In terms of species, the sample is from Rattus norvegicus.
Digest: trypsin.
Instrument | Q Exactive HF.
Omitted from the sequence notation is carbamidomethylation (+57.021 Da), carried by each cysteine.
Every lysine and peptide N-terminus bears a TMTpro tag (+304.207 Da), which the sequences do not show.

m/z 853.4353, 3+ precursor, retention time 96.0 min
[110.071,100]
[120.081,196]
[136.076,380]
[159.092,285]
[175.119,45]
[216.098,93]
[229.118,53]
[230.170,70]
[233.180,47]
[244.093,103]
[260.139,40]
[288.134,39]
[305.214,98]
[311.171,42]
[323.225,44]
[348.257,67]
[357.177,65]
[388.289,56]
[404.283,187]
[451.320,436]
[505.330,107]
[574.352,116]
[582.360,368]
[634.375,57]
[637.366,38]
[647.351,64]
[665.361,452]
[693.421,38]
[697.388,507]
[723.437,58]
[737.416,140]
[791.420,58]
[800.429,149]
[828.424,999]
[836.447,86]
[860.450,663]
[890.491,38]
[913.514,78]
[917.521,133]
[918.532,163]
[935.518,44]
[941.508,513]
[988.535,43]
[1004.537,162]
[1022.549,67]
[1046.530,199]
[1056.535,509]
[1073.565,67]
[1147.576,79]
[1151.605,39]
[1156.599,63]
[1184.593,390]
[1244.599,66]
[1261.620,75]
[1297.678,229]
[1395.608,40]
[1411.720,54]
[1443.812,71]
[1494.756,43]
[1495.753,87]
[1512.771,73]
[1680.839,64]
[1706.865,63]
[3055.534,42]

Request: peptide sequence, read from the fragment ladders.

Given a precursor m/z of 853.4353 and a charge of 3+, the neutral mass equals 2557.284 Da.

In the y series, reading runs from the C-terminus and begins at water plus a proton (19.018):
y1 451.320: +432.302 = K(+304.21)
y2 582.360: +131.040 = M
y3 697.388: +115.028 = D
y4 860.450: +163.062 = Y
y5 1046.530: +186.080 = W
y6 1147.576: +101.046 = T
y7 1261.620: +114.044 = N
From the last y ion to the intact peptide (MH+): 1296.67 = an unresolved gap

b ladder (N-terminus first), start = proton (1.007):
b1 404.283: +403.276 = V with the terminal +304.21
b2 505.330: +101.047 = T
b3 665.361: +160.031 = C(+57.02)
b4 828.424: +163.063 = Y
b5 941.508: +113.084 = L/I
b6 1056.535: +115.027 = D
b7 1184.593: +128.058 = Q
b8 1297.678: +113.085 = L/I
b9 1411.720: +114.042 = N
b10 1512.771: +101.051 = T

The matching peptide is VTCYIDQLNTWYDMK; 2557.284 Da is its calculated mass. These steps cannot tell L from I.

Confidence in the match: 0.99
Fragment ions: 451.320 -> y1; 582.360 -> y2; 697.388 -> y3; 860.450 -> y4; 1046.530 -> y5; 1147.576 -> y6; 1261.620 -> y7; 404.283 -> b1; 505.330 -> b2; 665.361 -> b3; 828.424 -> b4; 941.508 -> b5; 1056.535 -> b6; 1184.593 -> b7; 1297.678 -> b8; 1411.720 -> b9; 1512.771 -> b10; 1244.599 -> y7-NH3; 647.351 -> b3-H2O; 1494.756 -> b10-H2O; 1495.753 -> b10-NH3; 1680.839 -> b11-H2O; 637.366 -> a3; 800.429 -> a4; 913.514 -> a5; 1156.599 -> a7; 216.098 -> NT internal; 229.118 -> ID internal; 244.093 -> DQ internal; 260.139 -> TW-CO internal; 288.134 -> TW internal; 357.177 -> IDQ internal; 136.076 -> immonium Y; 159.092 -> immonium W; 305.214 -> intact tag